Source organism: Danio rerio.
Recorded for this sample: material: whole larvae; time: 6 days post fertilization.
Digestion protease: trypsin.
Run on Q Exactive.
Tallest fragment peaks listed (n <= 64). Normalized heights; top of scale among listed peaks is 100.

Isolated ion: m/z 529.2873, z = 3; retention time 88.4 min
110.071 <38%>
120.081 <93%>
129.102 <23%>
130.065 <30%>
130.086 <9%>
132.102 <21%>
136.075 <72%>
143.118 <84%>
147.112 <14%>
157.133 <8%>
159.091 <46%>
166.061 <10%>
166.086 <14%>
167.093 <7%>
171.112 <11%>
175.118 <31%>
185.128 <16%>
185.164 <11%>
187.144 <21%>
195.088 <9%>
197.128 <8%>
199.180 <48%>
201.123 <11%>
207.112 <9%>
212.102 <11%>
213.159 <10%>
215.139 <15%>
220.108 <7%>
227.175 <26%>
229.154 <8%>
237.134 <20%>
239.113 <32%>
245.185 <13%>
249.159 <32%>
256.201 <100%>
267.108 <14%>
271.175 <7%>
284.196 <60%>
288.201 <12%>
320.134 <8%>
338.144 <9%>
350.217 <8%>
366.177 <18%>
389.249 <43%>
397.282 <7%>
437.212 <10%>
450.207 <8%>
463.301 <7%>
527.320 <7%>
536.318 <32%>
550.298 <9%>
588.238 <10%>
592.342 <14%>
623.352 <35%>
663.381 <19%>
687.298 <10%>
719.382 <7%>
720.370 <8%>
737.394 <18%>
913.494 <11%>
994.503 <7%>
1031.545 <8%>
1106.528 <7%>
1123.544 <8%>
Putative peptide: IIVHEAWNSFTIR
Reliability: firm
Modifications: none; Order not shown by the fragments: V3-H4
Matched peaks: 175.118: y1; 288.201: y2; 389.249: y3; 536.318: y4; 623.352: y5; 737.394: y6; 994.503: y8; 1123.544: y9; 227.175: b2; 463.301: b4; 592.342: b5; 663.381: b6; 271.175: y2-17; 719.382: y6-18; 720.370: y6-17; 1106.528: y9-17; 199.180: a2; 320.134: int. HEA-18; 338.144: int. HEA; 350.217: int. IVH; 366.177: int. VHE; 437.212: int. VHEA; 110.071: imm. H; 120.081: imm. F; 159.091: imm. W